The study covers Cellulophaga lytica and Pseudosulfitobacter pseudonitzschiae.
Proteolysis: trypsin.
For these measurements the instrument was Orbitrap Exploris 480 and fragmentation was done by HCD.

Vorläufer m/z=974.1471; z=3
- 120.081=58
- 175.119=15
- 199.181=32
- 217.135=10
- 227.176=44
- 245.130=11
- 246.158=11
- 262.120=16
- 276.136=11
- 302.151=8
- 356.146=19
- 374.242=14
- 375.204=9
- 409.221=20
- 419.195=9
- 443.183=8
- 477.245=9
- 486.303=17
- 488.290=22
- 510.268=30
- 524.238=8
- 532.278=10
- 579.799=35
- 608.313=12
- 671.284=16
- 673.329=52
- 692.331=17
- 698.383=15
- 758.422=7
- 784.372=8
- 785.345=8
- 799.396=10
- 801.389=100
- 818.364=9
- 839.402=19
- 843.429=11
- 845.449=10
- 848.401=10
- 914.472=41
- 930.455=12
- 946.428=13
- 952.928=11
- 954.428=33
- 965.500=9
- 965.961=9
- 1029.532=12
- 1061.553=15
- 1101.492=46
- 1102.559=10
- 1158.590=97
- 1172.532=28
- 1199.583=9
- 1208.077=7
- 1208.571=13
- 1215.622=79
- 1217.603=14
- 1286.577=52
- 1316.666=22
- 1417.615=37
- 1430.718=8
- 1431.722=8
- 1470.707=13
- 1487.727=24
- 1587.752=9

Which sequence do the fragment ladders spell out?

The precursor at m/z 974.1471, charge 3+, has a neutral mass of 2919.419 Da.

For the y series, read from the C-terminus and start from water plus a proton (19.018):
y1 175.119: +156.101 = R
y2 246.158: +71.039 = A
y3 409.221: +163.063 = Y
y4 510.268: +101.047 = T
y5 673.329: +163.061 = Y
y6 801.389: +128.060 = Q
y7 914.472: +113.083 = L/I
y8 1061.553: +147.081 = F
y10 1215.622: +154.069 = a mass that would fit G + P
y11 1316.666: +101.044 = T
y12 1430.718: +114.052 = N
y13 1487.727: +57.009 = G
From the last y ion to the intact peptide (MH+): 1432.70 = a gap, not read here

b series, N-terminal residue first, counted from a proton (1.007):
b2 227.176: +226.169 = perhaps L/I + L/I
b3 374.242: +147.066 = F
b4 488.290: +114.048 = N
b ion 843.429: +355.139 = a gap, not read here
b ion 930.455: +87.026 = S
b ion 1029.532: +99.077 = V
b ion 1158.590: +129.058 = E

b 1158.590 plus y 1487.727 differs from the neutral mass plus two protons by 275.12 = a mass that would fit F + Q, or K + M(+15.99)

These steps get as far as [226.169]FN[355.139]SVE[275.12]GNT[154.069]FLQYTYAR, leaving the gaps open. L is written for L/I.

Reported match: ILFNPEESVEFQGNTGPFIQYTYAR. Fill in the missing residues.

IL weighs 226.168, for the gap of 226.169.
PEE weighs 355.138, for the gap of 355.139.
FQ weighs 275.127, for the gap of 275.12.
GP weighs 154.074, for the gap of 154.069.
Its calculated mass is 2919.408 Da, and the precursor gives 2919.419.

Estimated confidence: 0.99
Marked peaks: 120.08 imm F; 175.12 y1; 199.18 a2; 217.14 internal-PF-CO; 227.18 b2; 245.13 internal-PF; 246.16 y2; 262.12 internal-FN; 276.14 internal-FQ; 302.15 internal-GPF; 356.15 internal-PEE; 374.24 b3; 375.20 internal-LFN; 409.22 y3; 488.29 b4; 510.27 y4; 579.80 y9^2; 608.31 y10^2; 673.33 y5; 784.37 y6-NH3; 799.40 y14-H2O^2; 801.39 y6; 843.43 b7; 914.47 y7; 930.46 b8; 1029.53 b9; 1061.55 y8; 1158.59 b10; 1208.08 y21-H2O^2; 1208.57 y21-NH3^2; 1215.62 y10; 1316.67 y11; 1430.72 y12; 1431.72 y12 isotope; 1470.71 y13-NH3; 1487.73 y13; 1587.75 b14-NH3